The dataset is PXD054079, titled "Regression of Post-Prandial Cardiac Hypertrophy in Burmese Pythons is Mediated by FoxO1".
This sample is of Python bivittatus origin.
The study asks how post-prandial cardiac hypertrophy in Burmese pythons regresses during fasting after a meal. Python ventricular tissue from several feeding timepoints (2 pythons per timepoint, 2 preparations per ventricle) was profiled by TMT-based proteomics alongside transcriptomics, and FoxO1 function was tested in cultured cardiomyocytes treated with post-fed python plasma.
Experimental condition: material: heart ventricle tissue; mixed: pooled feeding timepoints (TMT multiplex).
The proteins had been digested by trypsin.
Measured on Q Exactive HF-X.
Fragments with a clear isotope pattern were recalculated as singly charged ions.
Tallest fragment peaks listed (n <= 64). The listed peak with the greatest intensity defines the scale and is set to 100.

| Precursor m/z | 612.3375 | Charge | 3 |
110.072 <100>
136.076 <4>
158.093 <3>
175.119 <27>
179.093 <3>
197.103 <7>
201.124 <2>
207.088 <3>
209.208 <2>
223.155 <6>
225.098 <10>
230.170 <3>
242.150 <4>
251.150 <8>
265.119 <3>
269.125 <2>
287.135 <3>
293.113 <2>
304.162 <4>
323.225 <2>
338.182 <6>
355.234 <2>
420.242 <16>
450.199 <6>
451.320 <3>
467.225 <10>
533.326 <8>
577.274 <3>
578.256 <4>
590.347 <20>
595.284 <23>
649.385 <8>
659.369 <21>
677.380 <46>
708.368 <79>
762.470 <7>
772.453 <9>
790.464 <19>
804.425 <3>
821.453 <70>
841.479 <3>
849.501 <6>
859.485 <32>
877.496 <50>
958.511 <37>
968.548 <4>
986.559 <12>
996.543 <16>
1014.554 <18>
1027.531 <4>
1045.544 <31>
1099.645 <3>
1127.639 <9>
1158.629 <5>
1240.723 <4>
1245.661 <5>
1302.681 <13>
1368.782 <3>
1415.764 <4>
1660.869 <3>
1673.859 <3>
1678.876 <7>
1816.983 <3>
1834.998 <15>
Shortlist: {"[TMTpro]-DLGSLSHLLQYER": 0.99}
Modifications: a TMTpro tag on the N-terminus; Calculated monoisotopic mass: 1833.9910 Da; Error: -0.2 ppm; Bonds covered: 12 of 12; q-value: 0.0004; Protein: Ubiquinone biosynthesis monooxygenase COQ6, mitochondrial (COQ6, A0A9F2R3M0); Species: Python bivittatus
What each peak is:
110.072 <100> imm H
136.076 <4> imm Y
158.093 <3> y1-NH3
175.119 <27> y1
179.093 <3> n/a
197.103 <7> SH-CO internal
201.124 <2> SL internal
207.088 <3> SH-H2O internal
209.208 <2> n/a
223.155 <6> HL-CO internal
225.098 <10> SH internal
230.170 <3> n/a
242.150 <4> LQ internal
251.150 <8> HL internal
265.119 <3> YE-CO internal
269.125 <2> n/a
287.135 <3> y2-NH3
293.113 <2> YE internal
304.162 <4> y2
323.225 <2> n/a
338.182 <6> LSH internal
355.234 <2> LLQ internal
420.242 <16> b1
450.199 <6> y3-NH3
451.320 <3> n/a
467.225 <10> y3
533.326 <8> b2
577.274 <3> y4-H2O
578.256 <4> y4-NH3
590.347 <20> b3
595.284 <23> y4
649.385 <8> a4
659.369 <21> b4-H2O
677.380 <46> b4
708.368 <79> y5
762.470 <7> a5
772.453 <9> b5-H2O
790.464 <19> b5
804.425 <3> y6-NH3
821.453 <70> y6
841.479 <3> n/a
849.501 <6> a6
859.485 <32> b6-H2O
877.496 <50> b6
958.511 <37> y7
968.548 <4> n/a
986.559 <12> a7
996.543 <16> b7-H2O
1014.554 <18> b7
1027.531 <4> y8-H2O
1045.544 <31> y8
1099.645 <3> a8
1127.639 <9> b8
1158.629 <5> y9
1240.723 <4> b9
1245.661 <5> y10
1302.681 <13> y11
1368.782 <3> b10
1415.764 <4> y12
1660.869 <3> n/a
1673.859 <3> n/a
1678.876 <7> n/a
1816.983 <3> n/a
1834.998 <15> parent